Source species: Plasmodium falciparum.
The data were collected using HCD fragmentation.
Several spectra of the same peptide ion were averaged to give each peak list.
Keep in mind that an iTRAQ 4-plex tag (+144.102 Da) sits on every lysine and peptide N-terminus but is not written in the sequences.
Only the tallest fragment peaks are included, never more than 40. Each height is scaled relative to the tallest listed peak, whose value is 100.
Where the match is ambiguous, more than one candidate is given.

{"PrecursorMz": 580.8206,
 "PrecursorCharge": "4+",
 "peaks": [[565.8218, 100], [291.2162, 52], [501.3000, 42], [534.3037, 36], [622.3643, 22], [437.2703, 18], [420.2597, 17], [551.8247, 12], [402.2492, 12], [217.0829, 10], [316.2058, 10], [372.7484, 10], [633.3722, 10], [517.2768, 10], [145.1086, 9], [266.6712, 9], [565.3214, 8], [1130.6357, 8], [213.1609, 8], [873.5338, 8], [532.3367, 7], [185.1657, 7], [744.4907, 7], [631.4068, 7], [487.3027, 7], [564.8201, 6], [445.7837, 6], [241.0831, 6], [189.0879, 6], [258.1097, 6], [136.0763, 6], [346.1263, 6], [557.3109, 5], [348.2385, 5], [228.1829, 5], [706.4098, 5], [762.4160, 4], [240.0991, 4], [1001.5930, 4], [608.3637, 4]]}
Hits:
1. KDVIEQEIVSEEVNEK | 0.99
Modified residues: only the fixed ones
Explained intensity: 87%
Fragment assignments:
145.1086,whole tag
185.1657,internal-VI-CO
189.0879,internal-SE-CO
213.1609,internal-VI
217.0829,internal-SE
240.0991,internal-EQ-H2O
258.1097,internal-EQ
266.6712,b2++
291.2162,y1+
316.2058,b3++
346.1263,internal-SEE
372.7484,b4++
402.2492,y2-H2O+
420.2597,y2+
437.2703,b5++
501.3000,b6++
517.2768,y3-NH3+
532.3367,b2+
534.3037,y3+
557.3109,b7-NH3++
565.8218,b7++
622.3643,b8++
631.4068,b3+
633.3722,y4+
706.4098,b10-H2O++
744.4907,b4+
762.4160,y5+
873.5338,b5+
1001.5930,b6+
1130.6357,b7+